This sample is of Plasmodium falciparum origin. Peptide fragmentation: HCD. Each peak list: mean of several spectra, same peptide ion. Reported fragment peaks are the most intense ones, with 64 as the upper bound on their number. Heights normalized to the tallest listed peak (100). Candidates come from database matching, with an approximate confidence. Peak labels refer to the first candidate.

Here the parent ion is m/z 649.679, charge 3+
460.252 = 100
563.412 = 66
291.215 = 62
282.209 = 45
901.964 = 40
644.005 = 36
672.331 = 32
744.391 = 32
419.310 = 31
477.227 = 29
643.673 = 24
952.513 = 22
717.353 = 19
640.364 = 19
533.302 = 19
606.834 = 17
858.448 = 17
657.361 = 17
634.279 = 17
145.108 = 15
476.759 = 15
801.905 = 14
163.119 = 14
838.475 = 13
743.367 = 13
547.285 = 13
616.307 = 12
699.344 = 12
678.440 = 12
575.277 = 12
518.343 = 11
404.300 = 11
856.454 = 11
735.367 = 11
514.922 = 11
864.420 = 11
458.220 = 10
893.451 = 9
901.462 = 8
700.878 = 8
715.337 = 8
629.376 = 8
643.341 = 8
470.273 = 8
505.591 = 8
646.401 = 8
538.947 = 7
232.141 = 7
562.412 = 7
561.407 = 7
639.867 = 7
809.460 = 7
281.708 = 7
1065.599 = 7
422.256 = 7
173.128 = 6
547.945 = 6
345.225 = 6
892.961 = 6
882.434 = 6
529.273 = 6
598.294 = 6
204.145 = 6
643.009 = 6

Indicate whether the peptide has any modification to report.
Yes, this peptide has an iTRAQ 4-plex tag on the N-terminus, carbamidomethylation on C10, an iTRAQ 4-plex tag on K12 and an iTRAQ 4-plex tag on K13.

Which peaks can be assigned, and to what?
tag ion (145.11); a1 (204.15); b1 (232.14); y2 2+ (282.21); y1 (291.22); b2 (345.23); b3 (460.25); y5 2+ (476.76); b4-H2O (529.27); y6 2+ (533.30); b4 (547.29); y2 (563.41); y7 2+ (606.83); b5-H2O (616.31); precursor-H2O 3+ (643.67); precursor-NH3 3+ (644.01); y8 2+ (657.36); y3 (678.44); y9 2+ (700.88); b6-H2O (717.35); b6 (735.37); y10 2+ (744.39); y11 2+ (801.91); y4 (838.48); y12 2+ (858.45); b7-H2O (864.42); b7 (882.43); y5 (952.51); y6 (1065.60)

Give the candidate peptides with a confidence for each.
1. (+144.10)-SIDSSTFLNC(+57.02)DK(+144.10)K(+144.10) | 99%

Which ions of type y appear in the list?
y1, y2, y3, y4, y5, y6, y7, y8, y9, y10, y11 and y12.